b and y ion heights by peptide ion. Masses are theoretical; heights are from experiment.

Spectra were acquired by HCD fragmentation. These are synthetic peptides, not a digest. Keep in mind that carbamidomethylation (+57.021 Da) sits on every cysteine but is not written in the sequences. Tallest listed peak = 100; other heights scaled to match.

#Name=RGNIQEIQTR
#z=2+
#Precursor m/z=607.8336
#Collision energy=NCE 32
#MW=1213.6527
ProductMz	rel_int	Annotation
175.119	64	y1
214.130	3	b2
276.167	10	y2
285.161	4	b5++
328.173	4	b3
349.683	18	b6++
404.225	3	y3
441.257	17	b4
517.309	64	y4
569.315	28	b5
646.352	9	y5
698.358	100	b6
774.410	18	y6
811.442	55	b7
887.495	11	y7
939.501	46	b8
1001.537	12	y8
1040.548	28	b9
1058.559	56	y9

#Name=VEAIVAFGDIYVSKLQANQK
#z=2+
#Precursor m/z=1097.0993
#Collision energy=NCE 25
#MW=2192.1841
ProductMz	rel_int	Annotation
229.118	15	b2
275.171	9	y2
300.155	75	b3
389.214	28	y3
413.239	78	b4
460.251	32	y4
512.308	43	b5
583.345	65	b6
588.310	37	y5
646.372	6	y11++
701.394	31	y6
730.413	34	b7
787.435	18	b8
805.930	15	y14++
829.489	23	y7
841.449	60	y15++
890.983	41	y16++
902.462	42	b9
902.996	6	b17++
916.521	71	y8
947.525	23	y17++
983.044	49	y18++
1015.589	41	y9
1024.047	17	b19++
1178.653	75	y10
1277.678	15	b12
1291.737	32	y11
1364.710	4	b13
1406.764	28	y12
1463.785	100	y13
1605.889	23	b15
1610.854	64	y14
1681.891	66	y15
1733.947	17	b16
1780.959	36	y16
1804.984	7	b17

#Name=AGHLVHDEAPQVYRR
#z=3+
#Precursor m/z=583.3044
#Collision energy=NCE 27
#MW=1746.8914
ProductMz	rel_int	Annotation
266.125	50	b3
379.209	30	b4
445.254	30	y7++
478.277	20	b5
509.775	30	y8++
567.289	20	y9++
635.818	80	y10++
685.352	100	y11++
741.894	60	y12++

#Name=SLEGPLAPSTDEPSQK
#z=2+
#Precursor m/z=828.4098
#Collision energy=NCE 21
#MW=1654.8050
ProductMz	rel_int	Annotation
147.113	1	y1
201.123	7	b2
330.166	3	b3
387.187	5	b4
459.256	12	y4
588.299	4	y5
597.324	8	b6
635.320	21	y12++
663.830	27	y13++
668.361	51	b7
703.326	1	y6
728.352	17	y14++
804.373	1	y7
891.405	1	y8
988.458	100	y9
1059.495	13	y10
1197.563	3	b12
1269.632	5	y12
1326.654	4	y13